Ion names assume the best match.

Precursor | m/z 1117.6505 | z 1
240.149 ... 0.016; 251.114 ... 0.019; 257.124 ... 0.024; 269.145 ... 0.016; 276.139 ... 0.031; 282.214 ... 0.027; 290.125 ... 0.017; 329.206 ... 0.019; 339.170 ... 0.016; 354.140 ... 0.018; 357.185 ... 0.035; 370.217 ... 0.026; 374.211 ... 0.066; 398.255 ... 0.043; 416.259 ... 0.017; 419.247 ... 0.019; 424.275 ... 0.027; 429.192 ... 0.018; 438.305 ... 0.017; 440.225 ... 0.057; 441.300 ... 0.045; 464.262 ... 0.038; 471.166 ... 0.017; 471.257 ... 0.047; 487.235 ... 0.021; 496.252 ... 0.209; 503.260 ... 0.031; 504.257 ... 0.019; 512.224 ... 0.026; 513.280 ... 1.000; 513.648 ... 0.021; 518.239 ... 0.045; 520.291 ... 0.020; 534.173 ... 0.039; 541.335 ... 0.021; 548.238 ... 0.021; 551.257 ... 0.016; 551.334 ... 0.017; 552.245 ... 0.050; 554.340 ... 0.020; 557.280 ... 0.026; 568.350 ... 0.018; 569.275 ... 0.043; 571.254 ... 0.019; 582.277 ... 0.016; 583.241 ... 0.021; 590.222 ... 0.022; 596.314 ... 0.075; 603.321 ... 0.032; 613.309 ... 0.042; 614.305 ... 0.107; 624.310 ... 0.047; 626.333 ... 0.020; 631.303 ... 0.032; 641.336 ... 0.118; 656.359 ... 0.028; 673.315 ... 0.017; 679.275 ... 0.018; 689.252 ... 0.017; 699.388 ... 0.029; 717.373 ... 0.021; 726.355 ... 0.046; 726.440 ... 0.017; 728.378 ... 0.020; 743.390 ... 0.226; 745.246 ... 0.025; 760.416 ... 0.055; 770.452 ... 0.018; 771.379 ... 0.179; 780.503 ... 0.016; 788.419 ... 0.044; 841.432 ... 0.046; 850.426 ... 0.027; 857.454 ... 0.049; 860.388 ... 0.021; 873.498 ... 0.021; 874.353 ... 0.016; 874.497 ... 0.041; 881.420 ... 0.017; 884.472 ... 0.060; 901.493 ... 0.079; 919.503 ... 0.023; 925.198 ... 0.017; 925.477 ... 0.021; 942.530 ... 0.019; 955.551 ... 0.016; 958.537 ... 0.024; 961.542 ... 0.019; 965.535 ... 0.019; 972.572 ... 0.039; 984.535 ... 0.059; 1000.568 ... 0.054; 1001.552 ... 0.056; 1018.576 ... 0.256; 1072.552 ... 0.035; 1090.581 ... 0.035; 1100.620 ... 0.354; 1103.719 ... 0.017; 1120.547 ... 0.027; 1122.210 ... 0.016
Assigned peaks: 513.280 [b_4], 1100.620 [p-NH3], 496.252 [b_4-NH3], 771.379 [b_6-NH3], 641.336 [b_5], 901.493 [b_7], 884.472 [b_7-NH3], 760.416 [a_6], 1000.568 [b_8], 624.310 [b_5-NH3], 788.419 [b_6], 398.255 [b_3], 972.572 [a_8], 357.185 [internal-QID], 276.139 [internal-QF], 873.498 [a_7], 961.542 [y_8]
Leading candidate: RQIDQFLVV
Match probability: 0.99
Modified residues: none | Theoretical neutral mass: 1116.6291 Da | Error: +12.6 ppm | Matched intensity: 46% | Bond coverage: 7 of 8 | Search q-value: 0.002 | Neutral mass: 1116.643 Da | Order not shown by the fragments: Q2-I3

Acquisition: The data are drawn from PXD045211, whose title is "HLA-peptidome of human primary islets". The origin of the sample is Homo sapiens. The study asks how interferon-alpha changes the HLA class I peptide repertoire presented by pancreatic beta cells, relevant to type 1 diabetes. This dataset holds the validation arm: HLA-I-bound peptides eluted from untreated primary human islet preparations from two non-diabetic donors, each injected twice. The sample: material: pancreatic islets; clinical group: non-diabetic donor; treatment: none (untreated); extract: HLA class I-bound peptides (W6/32 immunoprecipitation). Was there a digestion step? No, the peptides were measured without protease treatment. Acquisition was done on timsTOF SCP.